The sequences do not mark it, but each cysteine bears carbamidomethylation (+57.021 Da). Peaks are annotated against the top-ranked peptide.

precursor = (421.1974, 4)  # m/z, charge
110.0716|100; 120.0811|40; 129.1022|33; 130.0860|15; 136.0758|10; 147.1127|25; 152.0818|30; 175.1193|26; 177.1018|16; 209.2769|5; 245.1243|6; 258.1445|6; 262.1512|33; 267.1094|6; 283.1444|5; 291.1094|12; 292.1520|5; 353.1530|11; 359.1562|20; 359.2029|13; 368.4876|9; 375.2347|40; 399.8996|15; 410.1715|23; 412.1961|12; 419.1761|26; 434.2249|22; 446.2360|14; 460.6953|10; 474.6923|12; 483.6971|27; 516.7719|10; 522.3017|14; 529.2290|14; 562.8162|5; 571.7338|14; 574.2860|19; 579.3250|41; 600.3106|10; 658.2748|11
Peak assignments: 175.1193 -> y1+, 262.1512 -> y2+, 375.2347 -> y3+, 522.3017 -> y4+, 579.3250 -> y5+, 419.1761 -> b6++, 483.6971 -> b7++, 368.4876 -> b8+++, 245.1243 -> y2-NH3+, 291.1094 -> b2-H2O+, 353.1530 -> b5-NH3++, 474.6923 -> b7-H2O++, 571.7338 -> b9-H2O++, 152.0818 -> a1+, 410.1715 -> a3+, 267.1094 -> int(EH), 110.0716 -> H immonium, 120.0811 -> F immonium
Candidate peptides:
1) (+42.01)-HEERQDEHGFISR (60%)
Neutral mass: 1680.760 Da

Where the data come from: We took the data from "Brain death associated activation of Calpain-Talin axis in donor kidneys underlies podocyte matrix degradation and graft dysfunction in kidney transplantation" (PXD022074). The sample was prepared from Homo sapiens. The sample: run type: fraction series; material: kidney cortex biopsy, pooled; fraction: gel slice 20. The digestion used trypsin. Which instrument? Q Exactive HF.